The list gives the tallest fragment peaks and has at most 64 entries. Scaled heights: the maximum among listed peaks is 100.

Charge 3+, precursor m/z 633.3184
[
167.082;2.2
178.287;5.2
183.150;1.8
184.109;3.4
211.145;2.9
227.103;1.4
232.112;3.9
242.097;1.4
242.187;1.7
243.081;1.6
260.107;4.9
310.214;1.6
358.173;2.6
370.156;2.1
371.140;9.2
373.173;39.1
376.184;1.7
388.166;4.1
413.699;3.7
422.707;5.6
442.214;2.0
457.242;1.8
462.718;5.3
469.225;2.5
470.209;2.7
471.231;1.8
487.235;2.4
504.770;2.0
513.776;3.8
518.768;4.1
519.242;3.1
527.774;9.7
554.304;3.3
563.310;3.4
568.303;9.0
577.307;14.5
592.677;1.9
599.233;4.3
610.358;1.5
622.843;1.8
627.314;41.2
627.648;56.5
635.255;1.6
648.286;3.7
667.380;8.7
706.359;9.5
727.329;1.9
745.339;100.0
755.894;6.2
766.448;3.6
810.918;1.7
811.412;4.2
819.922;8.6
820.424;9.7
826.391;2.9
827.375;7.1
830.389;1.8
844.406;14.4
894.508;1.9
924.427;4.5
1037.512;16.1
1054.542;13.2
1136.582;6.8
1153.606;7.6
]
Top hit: QMQVGGKDPLVPEE[Methyl]NDK
Estimated probability: 85%
Runners-up: QMQVGGKDPLVPE[Methyl]ENDK - 5%
Too few site-determining ions to place the modification firmly.
Bond coverage: 10 of 16
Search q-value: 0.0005
Organism: Escherichia coli
Observed mass: 1896.933 Da
Fragment assignments under the best match: 376.184 -> y3; 519.242 -> y4; 648.286 -> y5; 745.339 -> y6; 373.173 -> y6++; 706.359 -> y13++; 755.894 -> y14++; 819.922 -> y15++; 260.107 -> b2; 388.166 -> b3; 487.235 -> b4; 844.406 -> b8; 422.707 -> b8++; 471.231 -> b9++; 1054.542 -> b10; 527.774 -> b10++; 1153.606 -> b11; 577.307 -> b11++; 358.173 -> y3-H2O; 727.329 -> y6-H2O; 810.918 -> y15-H2O++; 811.412 -> y15-NH3++; 242.097 -> b2-H2O; 243.081 -> b2-NH3; 370.156 -> b3-H2O; 371.140 -> b3-NH3; 469.225 -> b4-H2O; 470.209 -> b4-NH3; 826.391 -> b8-H2O; 827.375 -> b8-NH3; 413.699 -> b8-H2O++; 924.427 -> b9-NH3; 462.718 -> b9-NH3++; 1037.512 -> b10-NH3; 518.768 -> b10-H2O++; 1136.582 -> b11-NH3; 568.303 -> b11-H2O++; 232.112 -> a2; 627.314 -> prec-H2O+++; 627.648 -> prec-NH3+++; 183.150 -> int PL-CO; 211.145 -> int PL; 227.103 -> int PE; 310.214 -> int PLV; 599.233 -> int PEE[Methyl]ND; 820.424 -> y15++ isotope

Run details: This sample is of Escherichia coli origin. Experimental condition: fraction: peptide SEC fraction 9. The digesting enzyme was trypsin. Spectra were acquired by HCD fragmentation; the instrument was Orbitrap Fusion Lumos.